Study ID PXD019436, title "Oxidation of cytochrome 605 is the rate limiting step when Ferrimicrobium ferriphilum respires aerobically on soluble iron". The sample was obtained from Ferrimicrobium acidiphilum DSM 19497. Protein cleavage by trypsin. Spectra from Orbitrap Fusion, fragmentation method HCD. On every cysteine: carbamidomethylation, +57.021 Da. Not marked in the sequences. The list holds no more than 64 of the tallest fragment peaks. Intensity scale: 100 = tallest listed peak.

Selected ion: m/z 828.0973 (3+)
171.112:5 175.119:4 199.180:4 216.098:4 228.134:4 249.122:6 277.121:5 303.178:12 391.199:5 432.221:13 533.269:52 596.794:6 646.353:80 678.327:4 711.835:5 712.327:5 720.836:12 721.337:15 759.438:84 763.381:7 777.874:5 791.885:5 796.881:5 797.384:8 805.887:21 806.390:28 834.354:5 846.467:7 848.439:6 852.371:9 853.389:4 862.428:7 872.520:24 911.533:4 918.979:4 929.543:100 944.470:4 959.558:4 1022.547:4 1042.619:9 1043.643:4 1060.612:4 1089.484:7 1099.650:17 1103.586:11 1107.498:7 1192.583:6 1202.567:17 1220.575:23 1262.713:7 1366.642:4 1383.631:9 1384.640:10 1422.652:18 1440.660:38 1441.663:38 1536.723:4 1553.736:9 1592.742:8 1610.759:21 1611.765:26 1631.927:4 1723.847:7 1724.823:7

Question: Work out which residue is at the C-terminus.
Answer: Arginine (R)

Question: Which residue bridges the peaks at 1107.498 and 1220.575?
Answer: The distance between the peaks is 113.077, which fits the residue mass of leucine or isoleucine (L/I), 113.084.

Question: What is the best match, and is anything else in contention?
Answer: EFYQFHPTGIYGIGILLTEGAR
Match confidence: very high, 99%

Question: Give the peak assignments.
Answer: {"int. GI": 171.11, "y1": 175.12, "int. GIG": 228.13, "a2": 249.12, "b2": 277.12, "y3": 303.18, "int. GIYG": 391.20, "y4": 432.22, "y5": 533.27, "y6": 646.35, "b12-H2O++": 711.84, "b12-NH3++": 712.33, "b12++": 720.84, "b12++ iso1": 721.34, "y7": 759.44, "b14-H2O++": 796.88, "b14-H2O++ iso1": 797.38, "b14++": 805.89, "b14++ iso1": 806.39, "b6-H2O": 834.35, "b6": 852.37, "b15++": 862.43, "y8": 872.52, "y9-H2O": 911.53, "b16++": 918.98, "y9": 929.54, "y10": 1042.62, "b9-H2O": 1089.48, "y11": 1099.65, "y20++": 1103.59, "b9": 1107.50, "a10": 1192.58, "b10-H2O": 1202.57, "b10": 1220.58, "y12": 1262.71, "b11": 1383.63, "b11 iso1": 1384.64, "b12-H2O": 1422.65, "b12": 1440.66, "b12 iso1": 1441.66, "b13-NH3": 1536.72, "b13": 1553.74, "b14-H2O": 1592.74, "b14": 1610.76, "b14 iso1": 1611.77, "b15": 1723.85}

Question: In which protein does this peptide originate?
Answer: Succinate dehydrogenase flavoprotein subunit (sdhA, A0A0D8FVX5), residues 239 to 260.

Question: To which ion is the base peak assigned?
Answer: The peak at m/z 929.543 is y9: the last 9 residues (GILLTEGAR), charge 1+.

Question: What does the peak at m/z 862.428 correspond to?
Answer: The signal at m/z 862.428 is annotated b15++: the first 15 residues (EFYQFHPTGIYGIGI), charge 2+.

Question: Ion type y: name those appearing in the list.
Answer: y1, y3, y4, y5, y6, y7, y8, y9, y10, y11, y12 and y20.